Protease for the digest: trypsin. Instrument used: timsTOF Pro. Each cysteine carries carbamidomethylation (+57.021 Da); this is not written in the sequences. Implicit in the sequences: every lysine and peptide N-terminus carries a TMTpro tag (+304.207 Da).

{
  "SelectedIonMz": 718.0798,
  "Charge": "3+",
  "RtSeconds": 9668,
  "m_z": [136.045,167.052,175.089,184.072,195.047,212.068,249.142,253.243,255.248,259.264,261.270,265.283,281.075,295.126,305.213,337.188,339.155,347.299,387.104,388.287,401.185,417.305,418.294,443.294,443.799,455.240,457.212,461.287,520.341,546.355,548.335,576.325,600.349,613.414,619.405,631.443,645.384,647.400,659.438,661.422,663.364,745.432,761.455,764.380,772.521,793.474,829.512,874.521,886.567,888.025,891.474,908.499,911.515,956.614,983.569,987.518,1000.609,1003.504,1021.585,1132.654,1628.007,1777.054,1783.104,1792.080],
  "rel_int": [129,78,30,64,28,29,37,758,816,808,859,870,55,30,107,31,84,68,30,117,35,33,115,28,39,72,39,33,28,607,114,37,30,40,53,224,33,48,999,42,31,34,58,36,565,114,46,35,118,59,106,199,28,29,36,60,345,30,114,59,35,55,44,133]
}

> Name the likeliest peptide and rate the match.
1) IQLINNMLDKVNE: 0.99

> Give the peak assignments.
305.21 = whole tag; 418.29 = b1; 546.36 = b2; 631.44 = a3; 647.40 = DKV internal; 659.44 = b3; 661.42 = LDK internal; 772.52 = b4; 793.47 = y4; 886.57 = b5; 888.03 = b10-NH3²⁺; 891.47 = y5-NH3; 908.50 = y5; 983.57 = b6-NH3; 1000.61 = b6; 1021.59 = y6; 1792.08 = b10

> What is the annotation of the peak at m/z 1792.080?
Identity of m/z 1792.080: b10 - the first 10 residues (IQLINNMLDK), charge 1+.